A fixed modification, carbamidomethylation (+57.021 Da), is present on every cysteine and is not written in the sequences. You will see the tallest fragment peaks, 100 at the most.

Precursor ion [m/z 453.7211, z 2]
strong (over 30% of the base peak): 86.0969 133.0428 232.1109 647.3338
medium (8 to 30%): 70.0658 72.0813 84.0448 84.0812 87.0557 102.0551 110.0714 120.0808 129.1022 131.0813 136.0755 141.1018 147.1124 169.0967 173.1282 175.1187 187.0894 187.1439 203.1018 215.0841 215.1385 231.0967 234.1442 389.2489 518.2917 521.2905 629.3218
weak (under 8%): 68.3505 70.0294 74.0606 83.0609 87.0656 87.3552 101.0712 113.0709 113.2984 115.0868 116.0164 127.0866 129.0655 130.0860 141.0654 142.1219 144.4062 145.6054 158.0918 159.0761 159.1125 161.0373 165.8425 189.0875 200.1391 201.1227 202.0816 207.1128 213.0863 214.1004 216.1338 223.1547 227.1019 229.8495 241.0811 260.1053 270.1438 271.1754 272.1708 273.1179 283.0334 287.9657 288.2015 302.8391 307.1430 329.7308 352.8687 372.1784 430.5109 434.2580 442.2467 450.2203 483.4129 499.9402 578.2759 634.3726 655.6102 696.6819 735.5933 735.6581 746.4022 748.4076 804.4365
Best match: CVEETLR - firm
Mods: only the fixed ones | Chemical formula: C36H63N11O14S | Calculated mass: 905.4277 Da | Protein: Thioredoxin-dependent peroxide reductase, mitochondrial (PRDX3, A0A671XM95) | Position in protein: 220-226 | Protein's organism: Sparus aurata | Residues the ladder does not order: none
Interpreted peaks: imm(V) 72.0813, imm(T) 74.0606, imm(E-H2O) 84.0448, imm(L/I) 86.0969, imm(E) 102.0551, a1 133.0428, y1-NH3 158.0918, y1 175.1187, internal-TL-CO 187.1439, internal-ET-CO 203.1018, internal-ET-H2O 213.0863, internal-TL 215.1385, internal-ET 231.0967, a2 232.1109, b2 260.1053, y2-NH3 271.1754, y2 288.2015, y3 389.2489, y4 518.2917, y5-H2O 629.3218, y5 647.3338, y6 746.4022

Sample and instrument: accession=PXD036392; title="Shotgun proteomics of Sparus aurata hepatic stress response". The sample under study is from Sparus aurata. Sample details: material: liver; trial: net handling; time: 45 days. The sample was digested using trypsin. Mass spectrometer used: Q Exactive.